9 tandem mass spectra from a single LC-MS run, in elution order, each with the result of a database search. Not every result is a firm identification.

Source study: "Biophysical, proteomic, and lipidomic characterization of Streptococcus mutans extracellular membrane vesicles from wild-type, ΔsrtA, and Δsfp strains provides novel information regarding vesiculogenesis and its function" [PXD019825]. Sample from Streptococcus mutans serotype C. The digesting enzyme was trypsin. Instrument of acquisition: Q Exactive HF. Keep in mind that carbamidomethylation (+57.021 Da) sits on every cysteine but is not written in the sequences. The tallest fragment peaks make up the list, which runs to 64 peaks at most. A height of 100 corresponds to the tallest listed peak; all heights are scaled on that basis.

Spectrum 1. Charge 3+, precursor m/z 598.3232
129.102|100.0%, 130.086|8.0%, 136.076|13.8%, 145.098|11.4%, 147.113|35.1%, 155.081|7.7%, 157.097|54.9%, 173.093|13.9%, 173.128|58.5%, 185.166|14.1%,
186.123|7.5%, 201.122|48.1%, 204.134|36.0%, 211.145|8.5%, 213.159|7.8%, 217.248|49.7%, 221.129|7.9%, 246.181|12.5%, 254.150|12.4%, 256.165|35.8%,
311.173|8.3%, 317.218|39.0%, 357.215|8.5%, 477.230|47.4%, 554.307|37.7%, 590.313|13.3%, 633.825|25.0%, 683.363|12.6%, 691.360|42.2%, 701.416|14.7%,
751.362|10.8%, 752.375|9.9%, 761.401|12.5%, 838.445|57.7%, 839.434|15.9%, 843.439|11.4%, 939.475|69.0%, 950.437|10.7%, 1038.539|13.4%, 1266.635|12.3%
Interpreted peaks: 147.113: y1 +K | 204.134: y2 +G | 317.218: y3 +L | 701.416: y7 | 1266.635: y12 | 633.825: y12²⁺ | 683.363: y13²⁺ +V | 761.401: y15²⁺ +GV | 173.093: b2 +AT | 129.102: y1-H2O | 130.086: y1-NH3 | 186.123: y2-H2O | 155.081: b2-H2O | 254.150: b3-H2O | 311.173: b4-H2O | 145.098: a2 | 256.165: int(VGV) | 357.215: int(TVGV)
Plausible peptides: {"ATVGVVGNEQHGLVN(deam)LGK": "85%", "something unlisted": "15%"}
Mass error: -0.1 ppm
Share of listed intensity explained: 39%
Cleavages seen: 8 of 17

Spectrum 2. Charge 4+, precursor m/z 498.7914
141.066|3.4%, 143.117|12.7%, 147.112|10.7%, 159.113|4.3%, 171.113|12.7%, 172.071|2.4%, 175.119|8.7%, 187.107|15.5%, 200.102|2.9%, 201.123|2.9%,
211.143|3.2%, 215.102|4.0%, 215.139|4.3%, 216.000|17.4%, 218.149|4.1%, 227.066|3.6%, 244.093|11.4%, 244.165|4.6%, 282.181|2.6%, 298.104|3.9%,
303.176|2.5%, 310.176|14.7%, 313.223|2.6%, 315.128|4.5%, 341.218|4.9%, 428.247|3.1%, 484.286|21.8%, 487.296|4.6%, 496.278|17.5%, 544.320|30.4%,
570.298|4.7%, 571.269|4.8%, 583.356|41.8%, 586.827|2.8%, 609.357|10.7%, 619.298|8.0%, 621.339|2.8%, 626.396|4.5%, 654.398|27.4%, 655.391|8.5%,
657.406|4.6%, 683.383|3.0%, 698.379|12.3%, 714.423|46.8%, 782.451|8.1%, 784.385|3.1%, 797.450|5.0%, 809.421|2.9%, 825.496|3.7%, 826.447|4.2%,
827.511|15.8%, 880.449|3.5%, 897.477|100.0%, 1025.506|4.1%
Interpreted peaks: 147.112: y1 +K | 310.176: y2 +Y | 496.278: y4 +SV | 609.357: y5 +L | 782.451: y14²⁺ | 171.113: b2 +IG | 428.247: b4 +EK | 586.827: b11²⁺ | 683.383: b13-NH3²⁺ | 143.117: a2
Plausible peptides: {"IGEKLSSEKLSPLLSVYK at M+1": "90%"}
Share of listed intensity explained: 17%
Cleavages seen: 7 of 17

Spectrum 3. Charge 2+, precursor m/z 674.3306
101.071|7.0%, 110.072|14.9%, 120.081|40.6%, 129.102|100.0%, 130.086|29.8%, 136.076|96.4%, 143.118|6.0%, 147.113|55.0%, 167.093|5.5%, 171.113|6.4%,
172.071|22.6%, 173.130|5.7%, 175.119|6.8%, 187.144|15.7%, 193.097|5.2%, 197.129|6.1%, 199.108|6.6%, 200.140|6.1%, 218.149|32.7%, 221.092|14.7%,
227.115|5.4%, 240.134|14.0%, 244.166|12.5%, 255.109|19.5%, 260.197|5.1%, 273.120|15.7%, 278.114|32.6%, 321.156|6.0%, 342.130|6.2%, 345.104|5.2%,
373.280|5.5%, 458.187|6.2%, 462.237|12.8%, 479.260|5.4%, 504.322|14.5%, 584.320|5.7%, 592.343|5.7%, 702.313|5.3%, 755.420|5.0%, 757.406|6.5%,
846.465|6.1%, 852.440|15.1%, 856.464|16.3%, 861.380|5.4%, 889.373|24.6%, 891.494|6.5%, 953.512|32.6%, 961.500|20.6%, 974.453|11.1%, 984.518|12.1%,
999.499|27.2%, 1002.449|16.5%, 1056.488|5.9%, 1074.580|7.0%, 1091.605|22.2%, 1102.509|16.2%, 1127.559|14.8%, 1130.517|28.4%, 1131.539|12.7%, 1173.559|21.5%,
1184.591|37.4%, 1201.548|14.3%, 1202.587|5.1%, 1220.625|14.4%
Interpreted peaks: 147.113: y1 +K | 218.149: y2 +A | 852.440: y7 | 999.499: y8 +F | 1127.559: y10 +GA | 1184.591: y11 +G | 221.092: b2 +YG | 278.114: b3 +G | 889.373: b8 | 1002.449: b9 +L | 1130.517: b10 +Q | 1201.548: b11 +A | 129.102: y1-H2O | 130.086: y1-NH3 | 200.140: y2-H2O | 193.097: a2 | 974.453: a9 | 1102.509: a10 | 1173.559: a11 | 101.071: immonium Q | 120.081: immonium F | 136.076: immonium Y
Plausible peptides: {"YGGAFLEELQAK plus a sodium ion in place of a proton (+21.982 Da), site not determined": "90%"}

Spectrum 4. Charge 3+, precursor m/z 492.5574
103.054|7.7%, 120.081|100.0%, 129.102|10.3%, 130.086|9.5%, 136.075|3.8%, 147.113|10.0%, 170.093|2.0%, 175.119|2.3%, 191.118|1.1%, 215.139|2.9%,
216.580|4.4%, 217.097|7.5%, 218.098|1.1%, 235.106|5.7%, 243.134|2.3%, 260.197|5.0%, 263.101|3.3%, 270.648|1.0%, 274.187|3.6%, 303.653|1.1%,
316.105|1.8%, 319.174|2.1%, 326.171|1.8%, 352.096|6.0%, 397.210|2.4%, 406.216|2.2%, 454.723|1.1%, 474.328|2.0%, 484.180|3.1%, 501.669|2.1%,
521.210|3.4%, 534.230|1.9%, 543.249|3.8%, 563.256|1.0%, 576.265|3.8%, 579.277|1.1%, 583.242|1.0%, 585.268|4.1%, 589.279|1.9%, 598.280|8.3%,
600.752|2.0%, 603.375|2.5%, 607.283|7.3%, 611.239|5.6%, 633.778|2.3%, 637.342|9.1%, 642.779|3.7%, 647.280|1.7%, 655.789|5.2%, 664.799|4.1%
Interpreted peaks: 147.113: y1 +K | 260.197: y2 +I | 474.328: y4 +TI | 603.375: y5 +E | 607.283: y11²⁺ | 664.799: y12²⁺ +D | 263.101: b2 +FD | 129.102: y1-H2O | 130.086: y1-NH3 | 598.280: y11-H2O²⁺ | 655.789: y12-H2O²⁺ | 235.106: a2 | 215.139: int(TI) | 120.081: immonium F
Plausible peptides: {"FDGTEDAVETIIK plus a calcium ion in place of two protons (+37.947 Da), site not determined": "90%"}

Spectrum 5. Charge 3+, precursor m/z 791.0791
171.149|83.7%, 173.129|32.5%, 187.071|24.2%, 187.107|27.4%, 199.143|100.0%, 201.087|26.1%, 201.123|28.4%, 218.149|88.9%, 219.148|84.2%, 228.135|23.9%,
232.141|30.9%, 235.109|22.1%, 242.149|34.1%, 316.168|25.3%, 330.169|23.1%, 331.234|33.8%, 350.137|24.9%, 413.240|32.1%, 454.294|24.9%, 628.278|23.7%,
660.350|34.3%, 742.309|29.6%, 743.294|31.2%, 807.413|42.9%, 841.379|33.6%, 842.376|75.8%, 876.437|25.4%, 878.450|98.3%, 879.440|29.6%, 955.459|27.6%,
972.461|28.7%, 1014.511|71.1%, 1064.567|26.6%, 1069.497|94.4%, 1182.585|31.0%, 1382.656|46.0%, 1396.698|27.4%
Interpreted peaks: 218.149: y2 +AK | 331.234: y3 +I | 660.350: y6 +N(deam)DV | 807.413: y7 +F | 878.450: y8 +A | 1396.698: y12 | 187.107: b2 +VS | 876.437: b8 | 201.123: y2-NH3 | 316.168: b3-H2O
Plausible peptides: {"VSFDADKLVENFKAFN(deam)DVIAK": "85%", "something unlisted": "15%"}
Mass error: +2.0 ppm
Share of listed intensity explained: 28%
Cleavages seen: 8 of 20

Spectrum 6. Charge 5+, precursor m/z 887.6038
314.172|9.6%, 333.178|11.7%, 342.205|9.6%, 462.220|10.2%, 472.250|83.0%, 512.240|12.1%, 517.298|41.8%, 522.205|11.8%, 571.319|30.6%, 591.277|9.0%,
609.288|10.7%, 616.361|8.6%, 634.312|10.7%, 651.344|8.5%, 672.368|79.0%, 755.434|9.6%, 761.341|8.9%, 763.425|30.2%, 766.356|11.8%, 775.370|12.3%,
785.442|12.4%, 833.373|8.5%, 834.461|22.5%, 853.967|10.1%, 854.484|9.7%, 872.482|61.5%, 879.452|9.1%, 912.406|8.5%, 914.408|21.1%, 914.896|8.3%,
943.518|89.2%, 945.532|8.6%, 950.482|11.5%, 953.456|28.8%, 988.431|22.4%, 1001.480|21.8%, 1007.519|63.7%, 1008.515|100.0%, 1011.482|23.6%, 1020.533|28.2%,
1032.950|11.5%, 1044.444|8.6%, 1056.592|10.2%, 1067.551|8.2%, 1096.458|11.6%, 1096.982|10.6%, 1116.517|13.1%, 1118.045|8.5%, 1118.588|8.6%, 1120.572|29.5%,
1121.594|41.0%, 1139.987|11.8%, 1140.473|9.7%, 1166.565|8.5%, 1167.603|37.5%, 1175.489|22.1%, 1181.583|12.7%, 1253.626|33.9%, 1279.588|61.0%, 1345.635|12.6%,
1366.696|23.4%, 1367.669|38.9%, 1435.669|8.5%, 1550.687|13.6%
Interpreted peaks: 333.178: y3 +GEK | 462.220: y4 +E | 609.288: y5 +F | 1001.480: y8 +YTK | 1116.517: y9 +D | 1279.588: y10 +Y | 1435.669: y12 +GV | 1550.687: y13 +N(deam) | 833.373: y14²⁺ +D | 914.896: y15²⁺ +Y | 988.431: y16²⁺ +F | 1096.458: y18²⁺ +SE | 1139.987: y19²⁺ +S | 1175.489: y20²⁺ +A | 314.172: b3 +AIE | 591.277: y5-H2O | 1044.444: y17-NH3²⁺
Plausible peptides: {"AIETAGYKPGEEVFLGFDCASSEFYDN(deam)GVYDYTKFEGEK": "85%", "something unlisted": "15%"}
Mass error: +6.9 ppm
Share of listed intensity explained: 18%
Cleavages seen: 15 of 38

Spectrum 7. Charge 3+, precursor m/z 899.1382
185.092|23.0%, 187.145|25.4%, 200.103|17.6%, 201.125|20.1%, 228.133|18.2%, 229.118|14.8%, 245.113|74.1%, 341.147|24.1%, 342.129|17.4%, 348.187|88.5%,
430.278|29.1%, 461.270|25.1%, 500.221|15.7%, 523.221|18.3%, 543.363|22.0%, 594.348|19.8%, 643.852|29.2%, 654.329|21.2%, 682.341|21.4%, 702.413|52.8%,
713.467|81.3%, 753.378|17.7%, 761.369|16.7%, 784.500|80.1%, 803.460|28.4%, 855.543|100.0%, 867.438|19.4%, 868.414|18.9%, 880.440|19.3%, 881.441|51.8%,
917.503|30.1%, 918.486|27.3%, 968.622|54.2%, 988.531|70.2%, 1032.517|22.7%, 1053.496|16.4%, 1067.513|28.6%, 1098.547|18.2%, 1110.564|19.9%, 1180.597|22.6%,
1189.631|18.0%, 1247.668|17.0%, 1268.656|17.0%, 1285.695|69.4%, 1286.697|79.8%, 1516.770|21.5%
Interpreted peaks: 348.187: y3 +SNK | 461.270: y4 +I | 702.413: y7 +GAL | 803.460: y8 +T | 917.503: y9 +N | 988.531: y10 +A | 200.103: b3 +AGA | 753.378: b8 | 881.441: b9 +Q | 1067.513: b10 +W | 1180.597: b11 +I | 342.129: int(PEN(deam)) | 682.341: int(PEN(deam)IVQ)
Plausible peptides: {"AGAPEN(deam)IVQWIETPSIANTGALISNK": "80%", "something unlisted": "20%"}

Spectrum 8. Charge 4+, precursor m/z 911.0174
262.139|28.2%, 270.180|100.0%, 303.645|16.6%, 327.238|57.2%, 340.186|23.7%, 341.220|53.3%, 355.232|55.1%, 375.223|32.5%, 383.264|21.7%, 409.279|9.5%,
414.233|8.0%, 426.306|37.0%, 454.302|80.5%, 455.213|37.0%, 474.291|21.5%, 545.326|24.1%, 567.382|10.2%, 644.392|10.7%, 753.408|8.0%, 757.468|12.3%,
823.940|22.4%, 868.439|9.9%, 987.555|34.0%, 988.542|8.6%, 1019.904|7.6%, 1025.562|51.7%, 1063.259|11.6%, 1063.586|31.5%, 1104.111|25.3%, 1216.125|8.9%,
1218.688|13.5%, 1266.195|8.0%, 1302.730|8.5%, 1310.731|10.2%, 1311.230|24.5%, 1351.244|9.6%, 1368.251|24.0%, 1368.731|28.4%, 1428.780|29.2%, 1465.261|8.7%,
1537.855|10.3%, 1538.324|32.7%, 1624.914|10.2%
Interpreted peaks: 262.139: y2 +DK | 375.223: y3 +L | 474.291: y4 +V | 545.326: y5 +A | 644.392: y6 +V | 757.468: y7 +L | 987.555: y9 +TE | 1428.780: y14 | 1624.914: y16 +PV | 1104.111: y22²⁺ | 1310.731: y26²⁺ | 1368.251: y27²⁺ +N(deam) | 1537.855: y30²⁺ +PEL | 1025.562: y30³⁺ | 1063.259: y31³⁺ +I | 355.232: b4 | 454.302: b5 +V | 567.382: b6 +I | 327.238: a4 | 426.306: a5 | 270.180: int(GLV) | 340.186: int(IPE) | 383.264: int(IGLV) | 414.233: int(LN(deam)GK) | 455.213: int(PELN(deam)) | 1063.586: y31³⁺ isotope | 1311.230: y26²⁺ isotope
Plausible peptides: {"AIGLVIPELN(deam)GKLDGAAQRVPVPTGSVTELVAVLDK": "85%", "something unlisted": "15%"}
Mass error: -1.3 ppm
Share of listed intensity explained: 76%
Cleavages seen: 15 of 35

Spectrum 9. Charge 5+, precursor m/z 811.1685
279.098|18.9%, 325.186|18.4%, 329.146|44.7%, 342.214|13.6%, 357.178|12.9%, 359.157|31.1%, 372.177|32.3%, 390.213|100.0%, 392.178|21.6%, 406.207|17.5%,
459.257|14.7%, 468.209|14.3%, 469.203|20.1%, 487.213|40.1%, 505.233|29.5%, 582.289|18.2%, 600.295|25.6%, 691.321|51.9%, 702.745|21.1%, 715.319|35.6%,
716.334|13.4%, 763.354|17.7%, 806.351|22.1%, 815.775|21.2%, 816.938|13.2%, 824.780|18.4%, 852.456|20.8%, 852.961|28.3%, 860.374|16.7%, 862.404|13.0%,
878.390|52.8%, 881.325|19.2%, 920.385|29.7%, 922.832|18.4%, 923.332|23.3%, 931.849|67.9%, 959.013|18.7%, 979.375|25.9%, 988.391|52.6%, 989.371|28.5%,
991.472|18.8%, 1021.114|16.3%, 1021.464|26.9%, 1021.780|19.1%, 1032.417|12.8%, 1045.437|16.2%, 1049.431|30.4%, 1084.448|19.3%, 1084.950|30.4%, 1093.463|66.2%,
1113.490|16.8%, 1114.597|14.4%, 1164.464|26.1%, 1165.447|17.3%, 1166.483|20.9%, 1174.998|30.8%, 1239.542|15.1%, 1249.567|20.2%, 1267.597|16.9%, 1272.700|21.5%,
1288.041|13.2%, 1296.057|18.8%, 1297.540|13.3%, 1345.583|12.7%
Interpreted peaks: 390.213: y3 +GWK | 505.233: y4 +D | 691.321: y5 +W | 806.351: y6 +D | 920.385: y7 +N | 1049.431: y8 +E | 1164.464: y9 +D | 824.780: y13²⁺ | 881.325: y14²⁺ +I | 931.849: y15²⁺ +T | 988.391: y16²⁺ +I | 1093.463: y18²⁺ +PI | 1174.998: y19²⁺ +Y | 1296.057: y21²⁺ +NK | 1345.583: y22²⁺ +V | 1021.114: y25³⁺ +EEL | 359.157: b4 | 487.213: b5 +Q | 600.295: b6 +I | 715.319: b7 +D | 878.390: b8 +Y | 991.472: b9 +I | 1249.567: b11 +EE | 1032.417: y8-NH3 | 815.775: y13-H2O²⁺ | 922.832: y15-H2O²⁺ | 923.332: y15-NH3²⁺ | 979.375: y16-H2O²⁺ | 1084.448: y18-H2O²⁺ | 1084.950: y18-NH3²⁺ | 1166.483: y19-NH3²⁺ | 469.203: b5-H2O | 582.289: b6-H2O | 860.374: b8-H2O | 279.098: int(DY) | 329.146: int(AEQ) | 342.214: int(VNK) | 357.178: int(QID) | 372.177: int(IEE) | 406.207: int(NKY)
Plausible peptides: {"SAAEQIDYIEELVNKYPIITIEDAMDENDWDGWK with a calcium ion in place of two protons (+37.947 Da) (unlocalised)": "90%"}